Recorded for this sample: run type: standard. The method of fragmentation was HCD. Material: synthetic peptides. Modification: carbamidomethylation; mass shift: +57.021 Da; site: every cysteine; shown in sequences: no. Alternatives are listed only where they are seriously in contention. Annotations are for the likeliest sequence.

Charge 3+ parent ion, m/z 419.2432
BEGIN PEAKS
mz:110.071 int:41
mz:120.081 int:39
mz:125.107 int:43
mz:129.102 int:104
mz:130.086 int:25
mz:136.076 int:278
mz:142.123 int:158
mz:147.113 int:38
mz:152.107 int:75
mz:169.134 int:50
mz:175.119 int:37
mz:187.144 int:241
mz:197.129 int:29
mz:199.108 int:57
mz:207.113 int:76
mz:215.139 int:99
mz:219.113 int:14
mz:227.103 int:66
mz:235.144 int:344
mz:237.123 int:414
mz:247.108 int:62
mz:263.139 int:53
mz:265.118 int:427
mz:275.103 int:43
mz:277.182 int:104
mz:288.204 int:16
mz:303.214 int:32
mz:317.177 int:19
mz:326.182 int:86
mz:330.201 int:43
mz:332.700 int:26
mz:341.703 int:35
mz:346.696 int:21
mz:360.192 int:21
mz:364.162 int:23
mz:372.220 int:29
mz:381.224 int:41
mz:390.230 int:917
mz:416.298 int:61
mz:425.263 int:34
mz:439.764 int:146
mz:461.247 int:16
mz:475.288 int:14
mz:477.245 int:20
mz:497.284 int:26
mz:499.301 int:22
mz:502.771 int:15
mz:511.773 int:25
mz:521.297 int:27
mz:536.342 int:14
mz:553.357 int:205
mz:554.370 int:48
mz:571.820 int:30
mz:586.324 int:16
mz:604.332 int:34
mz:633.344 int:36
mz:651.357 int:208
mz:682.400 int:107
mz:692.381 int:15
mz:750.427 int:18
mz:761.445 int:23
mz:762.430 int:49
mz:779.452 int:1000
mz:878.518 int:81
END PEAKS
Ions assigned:
mz,ion
147.11,y1
303.21,y2
416.30,y3
553.36,y4
277.18,y4++
682.40,y5
341.70,y5++
779.45,y6
390.23,y6++
878.52,y7
439.76,y7++
521.30,y8++
571.82,y9++
215.14,b2
129.10,y1-H2O
130.09,y1-NH3
332.70,y5-H2O++
761.45,y6-H2O
762.43,y6-NH3
381.22,y6-H2O++
197.13,b2-H2O
360.19,b3-H2O
187.14,a2
199.11,internal PE-CO
227.10,internal PE
235.14,internal YV-CO
237.12,internal TY-CO
247.11,internal TY-H2O
263.14,internal YV
265.12,internal TY
364.16,internal PEH
477.25,internal PEHI
633.34,internal PEHIR
110.07,Imm-H
136.08,Imm-Y
Matches:
- LTYVPEHIRK (confidence 0.99)
Chemical formula: C58H94N16O15
Calculated mass: 1254.7085 Da
Stretches of unproven order: none